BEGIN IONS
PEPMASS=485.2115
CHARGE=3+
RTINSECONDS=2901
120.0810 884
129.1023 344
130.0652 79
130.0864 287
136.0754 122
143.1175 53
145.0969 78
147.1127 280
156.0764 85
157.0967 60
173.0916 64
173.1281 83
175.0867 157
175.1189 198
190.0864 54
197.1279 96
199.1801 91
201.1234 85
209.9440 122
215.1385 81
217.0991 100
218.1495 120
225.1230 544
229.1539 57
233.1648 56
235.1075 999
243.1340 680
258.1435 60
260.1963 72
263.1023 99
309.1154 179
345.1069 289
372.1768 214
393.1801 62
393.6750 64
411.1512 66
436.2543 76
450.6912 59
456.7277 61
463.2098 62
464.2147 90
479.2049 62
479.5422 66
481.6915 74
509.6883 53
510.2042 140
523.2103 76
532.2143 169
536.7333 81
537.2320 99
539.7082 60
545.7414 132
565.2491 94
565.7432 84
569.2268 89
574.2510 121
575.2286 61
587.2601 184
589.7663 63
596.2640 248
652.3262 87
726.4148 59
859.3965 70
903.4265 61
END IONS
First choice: DFTATDLSEFAAK + a calcium ion in place of two protons (+37.947 Da) (site open) - 90%
Protein: 3-ketoacyl-CoA thiolase, mitochondrial (ACAA2, P42765)
Peaks accounted for: 120.0810 imm(F); 129.1023 y(1)-H2O; 130.0864 y(1)-NH3; 145.0969 y(3)^2; 147.1127 y(1); 173.0916 int. TA; 201.1234 y(2)-NH3; 218.1495 y(2); 235.1075 a(2); 263.1023 b(2); 436.2543 y(4); 450.6912 y(8)-H2O^2; 479.2049 precursor-H2O^3; 479.5422 precursor-H2O^3 M+1; 536.7333 y(10)-H2O^2; 537.2320 y(10)-H2O^2 M+1; 545.7414 y(10)^2; 587.2601 y(11)-H2O^2; 596.2640 y(11)^2; 652.3262 y(6)

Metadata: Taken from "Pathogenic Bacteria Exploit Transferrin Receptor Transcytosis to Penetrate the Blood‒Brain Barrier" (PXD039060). Organism(s): Homo sapiens. Conditions of this sample: strain: HBMEC (human brain microvascular endothelial cells). Digestion protease: trypsin. How were the spectra acquired? On Q Exactive HF, using HCD.